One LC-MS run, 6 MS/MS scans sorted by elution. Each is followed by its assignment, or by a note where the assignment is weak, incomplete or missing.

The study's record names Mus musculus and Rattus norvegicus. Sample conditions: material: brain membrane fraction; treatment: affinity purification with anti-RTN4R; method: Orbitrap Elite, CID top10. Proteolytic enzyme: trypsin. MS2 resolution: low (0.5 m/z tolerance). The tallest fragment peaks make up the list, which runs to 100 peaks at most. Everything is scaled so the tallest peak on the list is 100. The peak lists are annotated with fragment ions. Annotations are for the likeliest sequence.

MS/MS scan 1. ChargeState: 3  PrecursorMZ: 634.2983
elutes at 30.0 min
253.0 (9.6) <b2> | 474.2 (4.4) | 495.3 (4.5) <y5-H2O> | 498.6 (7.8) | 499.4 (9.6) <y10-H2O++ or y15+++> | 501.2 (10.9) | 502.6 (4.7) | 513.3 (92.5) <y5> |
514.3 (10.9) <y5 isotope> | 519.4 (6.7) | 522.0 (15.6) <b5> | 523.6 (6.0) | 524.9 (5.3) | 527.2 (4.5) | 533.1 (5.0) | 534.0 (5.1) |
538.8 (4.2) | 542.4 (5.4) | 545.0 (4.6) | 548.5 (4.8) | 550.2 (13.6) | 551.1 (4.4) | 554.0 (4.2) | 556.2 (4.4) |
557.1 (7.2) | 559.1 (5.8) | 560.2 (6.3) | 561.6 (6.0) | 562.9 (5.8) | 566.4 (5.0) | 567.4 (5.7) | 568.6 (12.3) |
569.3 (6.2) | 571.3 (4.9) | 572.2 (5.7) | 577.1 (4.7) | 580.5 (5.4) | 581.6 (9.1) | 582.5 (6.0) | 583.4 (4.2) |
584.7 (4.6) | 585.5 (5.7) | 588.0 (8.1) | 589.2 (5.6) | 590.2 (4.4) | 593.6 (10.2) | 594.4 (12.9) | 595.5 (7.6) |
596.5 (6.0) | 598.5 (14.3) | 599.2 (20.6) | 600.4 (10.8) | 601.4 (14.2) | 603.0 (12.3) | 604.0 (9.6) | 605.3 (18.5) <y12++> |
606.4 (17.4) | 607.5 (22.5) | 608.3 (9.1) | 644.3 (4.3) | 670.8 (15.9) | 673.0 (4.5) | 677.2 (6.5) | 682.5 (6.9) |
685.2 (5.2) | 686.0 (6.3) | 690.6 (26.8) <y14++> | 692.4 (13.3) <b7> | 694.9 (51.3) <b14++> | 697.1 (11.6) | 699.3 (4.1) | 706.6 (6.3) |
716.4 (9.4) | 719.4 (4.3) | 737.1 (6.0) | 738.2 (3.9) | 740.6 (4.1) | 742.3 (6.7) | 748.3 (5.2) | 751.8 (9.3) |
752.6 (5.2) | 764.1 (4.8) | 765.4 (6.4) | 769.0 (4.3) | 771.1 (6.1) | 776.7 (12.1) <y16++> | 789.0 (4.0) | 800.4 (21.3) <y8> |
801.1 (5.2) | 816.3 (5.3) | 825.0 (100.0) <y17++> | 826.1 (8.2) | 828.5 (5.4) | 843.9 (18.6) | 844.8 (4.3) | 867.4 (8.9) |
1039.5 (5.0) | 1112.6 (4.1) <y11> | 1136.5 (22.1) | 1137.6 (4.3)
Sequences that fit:
  [+27.9949]-SHPGDLGPPSKDGDPSGPR | leaning
  S[+27.9949]HPGDLGPPSKDGDPSGPR | doubtful
These differ only in where the modification sits.

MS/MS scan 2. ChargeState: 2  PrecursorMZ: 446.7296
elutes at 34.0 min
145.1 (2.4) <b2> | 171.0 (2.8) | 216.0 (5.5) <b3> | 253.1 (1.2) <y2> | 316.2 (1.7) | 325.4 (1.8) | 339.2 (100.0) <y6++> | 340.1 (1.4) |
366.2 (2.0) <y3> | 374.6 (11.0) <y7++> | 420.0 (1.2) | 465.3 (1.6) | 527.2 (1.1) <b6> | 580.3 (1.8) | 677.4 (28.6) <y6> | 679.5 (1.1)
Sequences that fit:
  SGAPS[+27.9949]VLPH | fairly confident

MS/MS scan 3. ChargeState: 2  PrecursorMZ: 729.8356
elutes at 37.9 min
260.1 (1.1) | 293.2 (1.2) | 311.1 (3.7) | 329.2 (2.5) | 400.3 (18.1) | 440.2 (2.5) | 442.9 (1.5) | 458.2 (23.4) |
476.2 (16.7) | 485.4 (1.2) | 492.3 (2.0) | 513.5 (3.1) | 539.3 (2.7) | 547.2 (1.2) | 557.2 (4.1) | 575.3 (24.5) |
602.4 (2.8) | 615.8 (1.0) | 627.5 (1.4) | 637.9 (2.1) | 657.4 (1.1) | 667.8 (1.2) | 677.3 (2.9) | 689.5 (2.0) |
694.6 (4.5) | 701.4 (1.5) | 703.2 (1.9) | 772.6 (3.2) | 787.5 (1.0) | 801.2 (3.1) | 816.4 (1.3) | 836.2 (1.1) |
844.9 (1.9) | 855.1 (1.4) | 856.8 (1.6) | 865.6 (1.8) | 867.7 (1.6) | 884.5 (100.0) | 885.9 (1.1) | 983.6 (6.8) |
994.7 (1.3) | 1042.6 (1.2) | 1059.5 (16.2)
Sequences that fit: unidentified

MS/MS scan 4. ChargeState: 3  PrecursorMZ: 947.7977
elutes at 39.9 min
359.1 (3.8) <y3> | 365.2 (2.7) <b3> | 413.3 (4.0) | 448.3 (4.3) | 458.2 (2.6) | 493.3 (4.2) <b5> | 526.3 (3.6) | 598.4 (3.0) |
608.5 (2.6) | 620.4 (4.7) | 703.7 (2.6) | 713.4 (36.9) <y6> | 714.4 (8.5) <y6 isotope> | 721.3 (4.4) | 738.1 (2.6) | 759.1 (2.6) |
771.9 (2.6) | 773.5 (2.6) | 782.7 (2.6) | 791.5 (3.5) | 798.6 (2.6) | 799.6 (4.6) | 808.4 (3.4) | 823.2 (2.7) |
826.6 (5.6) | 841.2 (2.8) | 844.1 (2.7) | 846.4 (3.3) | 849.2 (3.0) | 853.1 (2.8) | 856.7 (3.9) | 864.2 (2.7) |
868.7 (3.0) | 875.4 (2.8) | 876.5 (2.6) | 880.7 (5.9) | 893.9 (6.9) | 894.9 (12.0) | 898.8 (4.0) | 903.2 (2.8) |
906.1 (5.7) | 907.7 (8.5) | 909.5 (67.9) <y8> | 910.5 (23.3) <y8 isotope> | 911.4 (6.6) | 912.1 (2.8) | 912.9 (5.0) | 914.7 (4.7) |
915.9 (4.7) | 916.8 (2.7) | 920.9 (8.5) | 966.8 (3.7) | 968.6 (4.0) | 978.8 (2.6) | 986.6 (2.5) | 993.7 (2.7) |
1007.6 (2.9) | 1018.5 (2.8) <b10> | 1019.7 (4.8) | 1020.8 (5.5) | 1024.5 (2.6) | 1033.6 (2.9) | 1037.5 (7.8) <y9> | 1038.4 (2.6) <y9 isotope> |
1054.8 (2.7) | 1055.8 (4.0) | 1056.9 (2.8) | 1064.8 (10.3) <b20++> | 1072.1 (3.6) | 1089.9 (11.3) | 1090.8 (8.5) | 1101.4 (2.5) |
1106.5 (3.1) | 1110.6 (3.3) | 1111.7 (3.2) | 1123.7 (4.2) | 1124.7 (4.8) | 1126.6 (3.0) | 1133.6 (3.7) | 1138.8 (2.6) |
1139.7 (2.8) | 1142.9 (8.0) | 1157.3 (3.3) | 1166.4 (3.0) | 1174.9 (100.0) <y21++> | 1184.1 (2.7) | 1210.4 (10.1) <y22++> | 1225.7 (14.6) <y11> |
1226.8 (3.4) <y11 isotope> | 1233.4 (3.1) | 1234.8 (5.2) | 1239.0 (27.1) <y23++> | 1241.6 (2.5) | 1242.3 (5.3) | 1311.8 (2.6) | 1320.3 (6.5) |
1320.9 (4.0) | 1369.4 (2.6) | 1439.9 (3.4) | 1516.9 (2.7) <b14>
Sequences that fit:
  NSYGAPAEDIKQNQVSTQPVPQEPSR as its M+1 isotope | fairly confident

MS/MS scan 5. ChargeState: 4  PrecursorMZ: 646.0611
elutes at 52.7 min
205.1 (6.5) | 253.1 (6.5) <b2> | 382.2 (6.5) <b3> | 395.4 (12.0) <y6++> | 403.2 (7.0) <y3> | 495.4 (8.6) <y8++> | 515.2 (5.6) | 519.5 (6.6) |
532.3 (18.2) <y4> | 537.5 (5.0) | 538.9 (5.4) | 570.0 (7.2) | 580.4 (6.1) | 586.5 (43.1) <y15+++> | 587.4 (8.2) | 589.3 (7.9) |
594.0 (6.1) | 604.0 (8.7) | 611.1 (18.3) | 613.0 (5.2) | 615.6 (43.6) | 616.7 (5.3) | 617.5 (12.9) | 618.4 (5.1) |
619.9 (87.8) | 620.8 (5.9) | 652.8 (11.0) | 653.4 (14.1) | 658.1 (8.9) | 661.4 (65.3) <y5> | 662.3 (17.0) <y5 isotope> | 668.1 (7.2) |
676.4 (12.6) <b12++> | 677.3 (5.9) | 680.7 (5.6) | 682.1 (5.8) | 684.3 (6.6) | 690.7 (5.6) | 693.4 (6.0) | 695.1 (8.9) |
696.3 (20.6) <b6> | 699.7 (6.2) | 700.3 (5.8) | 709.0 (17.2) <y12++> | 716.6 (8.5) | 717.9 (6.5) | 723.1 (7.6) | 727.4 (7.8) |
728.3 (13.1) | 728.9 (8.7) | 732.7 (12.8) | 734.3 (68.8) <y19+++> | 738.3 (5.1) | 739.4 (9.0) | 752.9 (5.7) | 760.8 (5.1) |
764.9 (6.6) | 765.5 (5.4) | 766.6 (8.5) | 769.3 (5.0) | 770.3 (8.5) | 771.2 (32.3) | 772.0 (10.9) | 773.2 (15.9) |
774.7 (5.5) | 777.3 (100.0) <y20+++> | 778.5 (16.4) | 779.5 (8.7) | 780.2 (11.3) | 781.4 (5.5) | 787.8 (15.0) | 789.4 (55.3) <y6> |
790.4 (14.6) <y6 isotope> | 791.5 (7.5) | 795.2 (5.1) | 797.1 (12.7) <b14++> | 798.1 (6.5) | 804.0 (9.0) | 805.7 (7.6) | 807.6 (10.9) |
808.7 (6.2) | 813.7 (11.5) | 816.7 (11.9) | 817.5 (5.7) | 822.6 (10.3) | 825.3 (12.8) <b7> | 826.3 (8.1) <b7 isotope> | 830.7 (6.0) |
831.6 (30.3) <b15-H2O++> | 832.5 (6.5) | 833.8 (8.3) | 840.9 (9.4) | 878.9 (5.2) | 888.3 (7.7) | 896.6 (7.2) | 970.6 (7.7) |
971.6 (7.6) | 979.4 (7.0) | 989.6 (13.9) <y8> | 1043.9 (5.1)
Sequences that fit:
  [+27.9949]-SHENEAEALRGEIQSLKEENNR | leaning
  S[+27.9949]HENEAEALRGEIQSLKEENNR | doubtful
These differ only in where the modification sits.

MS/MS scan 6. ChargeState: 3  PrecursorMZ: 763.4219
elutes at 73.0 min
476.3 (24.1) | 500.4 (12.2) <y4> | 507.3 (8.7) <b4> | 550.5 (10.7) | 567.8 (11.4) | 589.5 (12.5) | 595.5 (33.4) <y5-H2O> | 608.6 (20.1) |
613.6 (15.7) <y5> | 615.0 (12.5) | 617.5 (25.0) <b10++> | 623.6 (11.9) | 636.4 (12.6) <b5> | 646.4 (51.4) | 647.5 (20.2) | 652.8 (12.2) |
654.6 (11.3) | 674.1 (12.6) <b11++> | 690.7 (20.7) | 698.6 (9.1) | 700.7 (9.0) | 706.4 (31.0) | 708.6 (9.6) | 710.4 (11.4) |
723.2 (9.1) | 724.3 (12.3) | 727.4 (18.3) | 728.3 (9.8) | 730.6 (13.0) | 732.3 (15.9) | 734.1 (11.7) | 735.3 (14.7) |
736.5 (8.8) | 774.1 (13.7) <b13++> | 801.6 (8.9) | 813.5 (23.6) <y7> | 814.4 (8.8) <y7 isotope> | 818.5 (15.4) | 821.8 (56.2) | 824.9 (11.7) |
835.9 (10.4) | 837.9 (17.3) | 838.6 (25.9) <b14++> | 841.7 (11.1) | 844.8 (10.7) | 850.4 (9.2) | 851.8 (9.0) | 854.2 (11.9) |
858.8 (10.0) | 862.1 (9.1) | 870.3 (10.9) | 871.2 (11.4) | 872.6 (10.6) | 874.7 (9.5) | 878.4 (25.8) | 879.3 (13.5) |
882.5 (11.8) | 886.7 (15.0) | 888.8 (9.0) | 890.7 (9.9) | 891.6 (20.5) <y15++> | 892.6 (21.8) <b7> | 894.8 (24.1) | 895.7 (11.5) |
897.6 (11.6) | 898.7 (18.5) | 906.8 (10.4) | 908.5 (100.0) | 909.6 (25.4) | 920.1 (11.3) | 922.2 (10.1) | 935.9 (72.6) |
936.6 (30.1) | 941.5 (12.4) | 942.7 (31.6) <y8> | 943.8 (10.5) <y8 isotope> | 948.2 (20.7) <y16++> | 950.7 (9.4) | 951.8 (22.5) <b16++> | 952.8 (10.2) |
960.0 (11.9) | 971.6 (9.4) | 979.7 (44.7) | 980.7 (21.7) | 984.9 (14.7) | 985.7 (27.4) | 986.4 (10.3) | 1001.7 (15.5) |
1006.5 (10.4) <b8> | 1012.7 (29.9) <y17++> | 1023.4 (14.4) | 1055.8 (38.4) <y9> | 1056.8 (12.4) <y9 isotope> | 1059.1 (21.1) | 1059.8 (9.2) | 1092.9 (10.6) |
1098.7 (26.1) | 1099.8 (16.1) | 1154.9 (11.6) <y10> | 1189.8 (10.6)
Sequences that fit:
  [+27.9949]-VHELEQQNKVLEAELLVLR | fairly confident